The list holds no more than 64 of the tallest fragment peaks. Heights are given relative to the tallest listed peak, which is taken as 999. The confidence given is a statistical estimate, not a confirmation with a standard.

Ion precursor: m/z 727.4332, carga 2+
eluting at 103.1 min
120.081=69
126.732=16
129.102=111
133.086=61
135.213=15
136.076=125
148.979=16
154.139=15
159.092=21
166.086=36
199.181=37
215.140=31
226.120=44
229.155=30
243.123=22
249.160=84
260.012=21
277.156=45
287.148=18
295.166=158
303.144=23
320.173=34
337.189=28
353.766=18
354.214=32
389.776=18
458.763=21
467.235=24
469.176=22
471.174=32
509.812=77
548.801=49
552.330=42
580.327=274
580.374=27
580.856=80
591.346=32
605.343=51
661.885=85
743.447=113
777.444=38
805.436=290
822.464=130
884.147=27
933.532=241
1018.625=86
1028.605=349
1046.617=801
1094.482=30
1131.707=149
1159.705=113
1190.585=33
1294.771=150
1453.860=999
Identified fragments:
120.081 → imm. F
136.076 → imm. Y
226.120 → internal PQ
277.156 → y(2)-H2O+
295.166 → y(2)+
303.144 → b(2)-NH3+
320.173 → b(2)+
354.214 → internal PQK
552.330 → a(4)+
580.327 → b(4)+
661.885 → b(10)++
743.447 → internal PQKIIY
777.444 → a(6)+
805.436 → b(6)+
933.532 → b(7)+
1018.625 → a(8)+
1028.605 → b(8)-H2O+
1046.617 → b(8)+
1131.707 → a(9)+
1159.705 → b(9)+
1453.860 → parent+
Best candidate: YRFLPQKIIYL
Assignment confidence: confident, 99%
Elemental formula: C73H112N16O15; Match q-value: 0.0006; From protein: Proteasome activator complex subunit 2 (PSME2, Q9UL46)

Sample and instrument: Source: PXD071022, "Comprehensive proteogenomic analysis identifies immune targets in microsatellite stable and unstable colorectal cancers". Source species: Homo sapiens. Recorded for this sample: material: primary tumor tissue (large intestine); clinical group: colorectal adenocarcinoma; extract: HLA class I peptides (W6/32 immunoprecipitation). Protease treatment was omitted before the peptides were measured. The mass spectrometer used for acquisition was Orbitrap Ascend.